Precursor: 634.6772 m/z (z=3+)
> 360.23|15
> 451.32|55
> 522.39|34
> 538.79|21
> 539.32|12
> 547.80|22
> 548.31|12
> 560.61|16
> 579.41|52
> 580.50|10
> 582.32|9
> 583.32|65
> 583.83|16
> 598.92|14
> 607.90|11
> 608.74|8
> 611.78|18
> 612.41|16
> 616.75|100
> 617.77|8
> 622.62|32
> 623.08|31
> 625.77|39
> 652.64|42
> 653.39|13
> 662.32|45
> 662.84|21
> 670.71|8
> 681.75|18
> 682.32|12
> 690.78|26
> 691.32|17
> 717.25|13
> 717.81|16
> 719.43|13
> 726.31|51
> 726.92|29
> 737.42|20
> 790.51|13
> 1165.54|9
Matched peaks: 451.32 [y1] | 522.39 [y2] | 538.79 [b11-H2O++] | 547.80 [b11++] | 579.41 [y3] | 580.50 [y3 isotope] | 583.32 [b12++] | 611.78 [b13++] | 653.39 [b14-H2O++] | 662.32 [b14++] | 690.78 [b15++] | 726.31 [b16++] | 737.42 [y5] | 790.51 [y6-H2O] | 1165.54 [b12]
Peptide call: FGHGTHVASTVAGTGAK[TMTpro]
Assignment confidence: very strong
Modified residues: a TMTpro tag on K17 | Calculated monoisotopic mass: 1901.0080 Da | Precursor mass error: +0.9 ppm | Bonds covered: 6 of 16 | Species: Streptomyces formicae | Neutral mass: 1901.010 Da | Residues whose order the peaks leave open: F1-V11

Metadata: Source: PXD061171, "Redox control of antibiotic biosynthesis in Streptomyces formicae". The specimen is from Streptomyces formicae. Proteolytic enzyme: trypsin. The fragmentation method was CID, and the measurements were made on Orbitrap Eclipse. Fragment tolerance: 0.5 m/z.